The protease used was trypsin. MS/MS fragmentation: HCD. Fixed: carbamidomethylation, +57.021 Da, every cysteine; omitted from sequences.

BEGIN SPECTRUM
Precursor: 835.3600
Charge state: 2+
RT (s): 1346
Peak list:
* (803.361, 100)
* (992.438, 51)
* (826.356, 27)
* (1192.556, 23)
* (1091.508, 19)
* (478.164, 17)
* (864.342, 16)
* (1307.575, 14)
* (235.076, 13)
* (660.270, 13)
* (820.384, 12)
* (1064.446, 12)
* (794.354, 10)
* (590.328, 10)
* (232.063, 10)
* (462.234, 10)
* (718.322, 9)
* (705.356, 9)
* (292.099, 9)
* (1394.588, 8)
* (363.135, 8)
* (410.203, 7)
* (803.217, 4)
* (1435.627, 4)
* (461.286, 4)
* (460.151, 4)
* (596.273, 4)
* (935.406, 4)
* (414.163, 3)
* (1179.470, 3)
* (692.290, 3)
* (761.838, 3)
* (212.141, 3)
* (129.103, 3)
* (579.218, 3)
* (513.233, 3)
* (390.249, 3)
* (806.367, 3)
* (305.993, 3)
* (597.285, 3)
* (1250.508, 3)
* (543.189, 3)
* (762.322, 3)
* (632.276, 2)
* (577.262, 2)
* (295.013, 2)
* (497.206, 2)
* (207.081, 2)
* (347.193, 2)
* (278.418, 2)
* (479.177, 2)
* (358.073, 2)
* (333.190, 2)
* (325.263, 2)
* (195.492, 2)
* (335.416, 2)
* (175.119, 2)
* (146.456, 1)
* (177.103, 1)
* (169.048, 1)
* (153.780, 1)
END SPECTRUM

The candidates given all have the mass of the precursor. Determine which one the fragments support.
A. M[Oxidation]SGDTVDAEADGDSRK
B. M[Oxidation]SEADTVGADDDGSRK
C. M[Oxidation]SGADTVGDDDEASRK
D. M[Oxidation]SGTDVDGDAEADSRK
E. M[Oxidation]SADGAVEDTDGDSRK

C fits best. How many b and y ions match? 6 for A, 5 for B, 18 for C, 7 for D and 7 for E.

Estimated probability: 99%
Assignments: 129.103 = y1-H2O+; 207.081 = a2+; 235.076 = b2+; 292.099 = b3+; 363.135 = b4+; 390.249 = y3+; 414.163 = b5-CH4SO+; 460.151 = b5-H2O+; 461.286 = y4+; 478.164 = b5+; 579.218 = b6+; 590.328 = y5+; 660.270 = b7-H2O+; 705.356 = y6+; 718.322 = y14++; 761.838 = y15++; 803.361 = y7-NH3+; 820.384 = y7+; 826.356 = p-H2O++; 935.406 = y8+; 992.438 = y9+; 1091.508 = y10+; 1192.556 = y11+; 1307.575 = y12+; 1435.627 = y14+